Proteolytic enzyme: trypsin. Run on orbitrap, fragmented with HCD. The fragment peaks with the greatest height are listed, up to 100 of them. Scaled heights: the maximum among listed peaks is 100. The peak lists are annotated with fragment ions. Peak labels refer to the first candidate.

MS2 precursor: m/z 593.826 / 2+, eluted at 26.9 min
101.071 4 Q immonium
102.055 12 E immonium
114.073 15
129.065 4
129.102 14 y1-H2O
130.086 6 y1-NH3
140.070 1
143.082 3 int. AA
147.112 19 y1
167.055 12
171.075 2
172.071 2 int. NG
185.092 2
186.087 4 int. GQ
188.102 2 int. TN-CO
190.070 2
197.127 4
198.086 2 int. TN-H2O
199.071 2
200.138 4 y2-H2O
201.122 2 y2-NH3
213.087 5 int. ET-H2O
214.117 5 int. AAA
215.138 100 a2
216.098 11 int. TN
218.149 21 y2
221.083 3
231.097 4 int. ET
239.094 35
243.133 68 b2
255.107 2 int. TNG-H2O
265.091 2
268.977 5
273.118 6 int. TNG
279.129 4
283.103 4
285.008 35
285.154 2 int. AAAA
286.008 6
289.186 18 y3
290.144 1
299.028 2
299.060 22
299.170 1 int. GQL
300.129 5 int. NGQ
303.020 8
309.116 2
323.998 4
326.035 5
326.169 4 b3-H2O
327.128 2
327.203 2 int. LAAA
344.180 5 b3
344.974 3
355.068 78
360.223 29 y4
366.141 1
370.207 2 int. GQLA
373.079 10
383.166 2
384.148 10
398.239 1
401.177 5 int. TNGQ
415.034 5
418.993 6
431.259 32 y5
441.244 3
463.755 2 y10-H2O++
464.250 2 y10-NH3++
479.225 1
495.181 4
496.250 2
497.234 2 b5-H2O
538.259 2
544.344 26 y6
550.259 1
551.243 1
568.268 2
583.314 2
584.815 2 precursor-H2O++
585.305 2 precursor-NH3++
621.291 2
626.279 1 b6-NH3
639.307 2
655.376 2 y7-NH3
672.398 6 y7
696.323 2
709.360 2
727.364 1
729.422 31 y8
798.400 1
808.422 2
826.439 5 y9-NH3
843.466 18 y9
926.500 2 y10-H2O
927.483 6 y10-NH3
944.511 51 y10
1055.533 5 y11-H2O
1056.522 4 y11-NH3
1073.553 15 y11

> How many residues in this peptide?
12 residues long.

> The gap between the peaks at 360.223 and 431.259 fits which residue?
gap=71.036; residue=alanine (A); residue mass=71.037

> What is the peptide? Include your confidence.
IETNGQLAAAAK
How sure: almost certain, 99%

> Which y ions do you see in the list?
y1, y2, y3, y4, y5, y6, y7, y8, y9, y10 and y11.

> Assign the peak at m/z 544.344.
m/z 544.344 = y6; the last 6 residues (LAAAAK), charge 1+.

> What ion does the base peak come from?
m/z 215.138, ion a2, the first 2 residues (IE), charge 1+, minus CO.